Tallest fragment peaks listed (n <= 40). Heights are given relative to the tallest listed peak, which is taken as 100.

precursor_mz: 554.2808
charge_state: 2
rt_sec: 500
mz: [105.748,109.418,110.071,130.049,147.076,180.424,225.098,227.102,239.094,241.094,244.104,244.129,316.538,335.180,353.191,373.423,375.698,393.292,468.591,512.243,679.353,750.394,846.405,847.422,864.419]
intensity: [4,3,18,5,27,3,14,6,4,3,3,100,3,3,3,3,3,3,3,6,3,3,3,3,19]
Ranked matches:
* HSKPTQANPQ (99%)
Modified residues: none
Molecular formula: C46H74N16O16
Theoretical neutral mass: 1106.5469 Da
Precursor mass error: +0.2 ppm
Explained intensity: 85%
Cleavages seen: 6 of 9
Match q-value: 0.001
Species: Bacillus subtilis
Order taken from the database: H1-S2, P4-Q6
Interpreted peaks: H immonium at 110.07, y1-NH3 at 130.05, y1 at 147.08, b2 at 225.10, y2-NH3 at 227.10, y2 at 244.13, b3-H2O at 335.18, b3 at 353.19, b7 2+ at 375.70, internal-PTQAN at 512.24, b6 at 679.35, b7 at 750.39, b8 at 864.42

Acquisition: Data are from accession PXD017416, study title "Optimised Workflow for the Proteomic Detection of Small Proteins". The origin of the sample is Bacillus subtilis subsp. subtilis str. 168. The protease here was trypsin. Fragmentation used: HCD.